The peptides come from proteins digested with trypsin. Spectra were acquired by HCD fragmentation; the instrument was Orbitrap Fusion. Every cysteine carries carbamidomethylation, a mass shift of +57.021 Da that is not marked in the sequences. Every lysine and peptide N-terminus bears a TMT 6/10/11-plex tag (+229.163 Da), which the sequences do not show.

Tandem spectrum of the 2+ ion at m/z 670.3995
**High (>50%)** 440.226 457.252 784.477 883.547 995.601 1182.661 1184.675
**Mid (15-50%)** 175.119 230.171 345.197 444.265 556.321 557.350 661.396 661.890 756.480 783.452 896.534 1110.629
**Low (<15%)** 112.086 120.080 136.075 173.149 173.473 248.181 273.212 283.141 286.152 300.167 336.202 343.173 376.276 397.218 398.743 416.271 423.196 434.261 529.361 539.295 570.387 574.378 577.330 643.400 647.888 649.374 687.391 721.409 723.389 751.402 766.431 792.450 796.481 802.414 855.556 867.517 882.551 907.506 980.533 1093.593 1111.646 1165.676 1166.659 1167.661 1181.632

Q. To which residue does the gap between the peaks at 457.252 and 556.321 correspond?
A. They sit 99.069 apart, and that matches valine (V) (residue mass 99.068).

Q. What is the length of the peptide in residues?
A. A total of 10 residues.

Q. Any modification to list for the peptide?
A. No modifications to list.

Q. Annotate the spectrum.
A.
112.086	Imm-R-17
175.119	y1
230.171	tag ion
283.141	internal PGQ
286.152	y2-17
343.173	y3-17
345.197	b1
416.271	a2
440.226	y4-17
444.265	b2
457.252	y4
529.361	a3
539.295	y5-17
556.321	y5
557.350	b3
661.396	parent-18^2
661.890	parent-17^2
756.480	a5
783.452	y7
784.477	b5
855.556	a6
883.547	b6
896.534	y8
995.601	y9
1165.676	b9

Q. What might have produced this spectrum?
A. DVLNIVPGQR [firm, 99%]

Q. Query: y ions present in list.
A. y1, y4, y5, y7, y8 and y9.

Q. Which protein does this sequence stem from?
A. Uncharacterized protein (CHLRE_18g750047v5, A0A2K3CNK7), residues 3981 to 3990 (other genes whose proteins hold it: 3).

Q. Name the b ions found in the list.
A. b1, b2, b3, b5, b6 and b9.

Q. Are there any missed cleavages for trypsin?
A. The peptide contains none.